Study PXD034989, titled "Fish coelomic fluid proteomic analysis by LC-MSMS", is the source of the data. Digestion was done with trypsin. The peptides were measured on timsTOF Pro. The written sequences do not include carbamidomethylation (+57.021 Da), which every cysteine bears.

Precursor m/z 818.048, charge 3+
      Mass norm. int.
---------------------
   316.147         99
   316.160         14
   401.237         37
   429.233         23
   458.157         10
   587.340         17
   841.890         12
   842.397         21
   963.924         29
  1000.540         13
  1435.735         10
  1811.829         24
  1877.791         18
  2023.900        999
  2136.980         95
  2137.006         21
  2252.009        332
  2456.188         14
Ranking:
1) TVDIPDEDMCYIEAGRPETIK | very likely
PTMs: only the fixed ones
Intensity explained: 91%
Protein match: Lipoprotein lipase (lpla, A0A8C9XM54)
Location: 64-84
Observed mass: 2451.122 Da
Peak labels:
587.340: y5
1000.540: y9
841.890: y14²⁺
1811.829: y15
963.924: y16²⁺
2023.900: y17
2137.006: y18
2252.009: y19
316.147: b3
429.233: b4
401.237: a4
842.397: y14²⁺ M+1